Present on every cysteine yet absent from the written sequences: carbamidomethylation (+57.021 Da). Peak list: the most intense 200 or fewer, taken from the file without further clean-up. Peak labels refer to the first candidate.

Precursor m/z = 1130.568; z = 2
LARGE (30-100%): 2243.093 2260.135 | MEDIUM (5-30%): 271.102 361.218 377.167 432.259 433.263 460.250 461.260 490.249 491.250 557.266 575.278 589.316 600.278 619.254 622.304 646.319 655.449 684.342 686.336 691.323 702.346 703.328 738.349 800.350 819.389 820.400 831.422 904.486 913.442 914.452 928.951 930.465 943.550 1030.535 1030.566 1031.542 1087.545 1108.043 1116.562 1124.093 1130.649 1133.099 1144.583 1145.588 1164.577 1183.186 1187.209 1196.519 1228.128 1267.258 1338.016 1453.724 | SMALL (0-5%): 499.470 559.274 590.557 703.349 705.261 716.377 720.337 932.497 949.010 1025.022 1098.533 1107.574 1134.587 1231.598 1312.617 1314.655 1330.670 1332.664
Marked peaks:
377.167 y3
490.249 y4
589.316 y5
1030.535 y9
1144.583 y10
1330.670 y11
460.250 b5
575.278 b6
646.319 b7
703.328 b8
930.465 b10
1116.562 b11
686.336 y6-NH3
914.452 y8-NH3
557.266 b6-H2O
800.350 b9-NH3
913.442 b10-NH3
1098.533 b11-H2O
1312.617 b13-NH3
432.259 a5
1031.542 y9 M+1
1145.588 y10 M+1
Best match: GALFADAGNIWNVLDNVIDDK
Confidence: confident, 99%
Modifications: none | Theoretical neutral mass: 2259.1172 Da | Backbone bonds with an ion: 10 of 20 | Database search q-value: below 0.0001 | Protein match: Surface antigen (SAMN05444388_101477, A0A1M5GMC7) | Location: 764-784

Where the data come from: Sampled organism(s): Flavobacterium johnsoniae. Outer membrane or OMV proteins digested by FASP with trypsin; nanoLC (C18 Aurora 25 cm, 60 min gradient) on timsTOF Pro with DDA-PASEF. The sample: medium: CYE medium. Digested with trypsin. Acquired on timsTOF Pro.